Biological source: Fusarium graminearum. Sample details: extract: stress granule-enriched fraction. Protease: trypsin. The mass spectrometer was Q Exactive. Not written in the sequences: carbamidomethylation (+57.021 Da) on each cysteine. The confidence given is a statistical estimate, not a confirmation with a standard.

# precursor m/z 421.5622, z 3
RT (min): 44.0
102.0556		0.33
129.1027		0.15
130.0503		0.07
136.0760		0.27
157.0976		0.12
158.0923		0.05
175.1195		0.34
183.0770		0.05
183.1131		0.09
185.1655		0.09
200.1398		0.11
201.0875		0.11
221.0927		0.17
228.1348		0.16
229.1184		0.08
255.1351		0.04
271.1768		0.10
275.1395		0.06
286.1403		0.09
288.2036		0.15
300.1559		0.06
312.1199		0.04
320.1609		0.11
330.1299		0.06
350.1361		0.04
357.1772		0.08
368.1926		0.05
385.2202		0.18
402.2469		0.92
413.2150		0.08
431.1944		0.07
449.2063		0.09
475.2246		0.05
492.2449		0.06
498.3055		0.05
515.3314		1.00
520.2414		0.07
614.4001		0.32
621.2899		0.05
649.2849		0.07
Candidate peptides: {"YGVEAEVINLR": "99%"}
Chemical formula: C56H91N15O18 | Calculated monoisotopic mass: 1261.6667 Da | Matched intensity: 90% | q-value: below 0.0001 | Neutral mass: 1261.665 Da | Stretches of unproven order: Y1-G2
Annotated peaks:
m/z 515.3314: y4
m/z 402.2469: y3
m/z 175.1195: y1
m/z 102.0556: immonium E
m/z 614.4001: y5
m/z 136.0760: immonium Y
m/z 385.2202: y3-NH3
m/z 221.0927: b2
m/z 228.1348: int. IN
m/z 288.2036: y2
m/z 129.1027: int. GV-CO
m/z 157.0976: int. GV
m/z 200.1398: int. IN-CO
m/z 320.1609: b3
m/z 201.0875: int. EA
m/z 271.1768: y2-NH3
m/z 449.2063: b4
m/z 286.1403: int. GVE
m/z 229.1184: int. VE
m/z 357.1772: int. GVEA
m/z 520.2414: b5
m/z 431.1944: b4-H2O
m/z 649.2849: b6
m/z 300.1559: int. VEA
m/z 330.1299: int. EAE
m/z 492.2449: a5
m/z 498.3055: y4-NH3
m/z 158.0923: y1-NH3
m/z 183.0770: int. EA-H2O
m/z 621.2899: a6
m/z 312.1199: int. EAE-H2O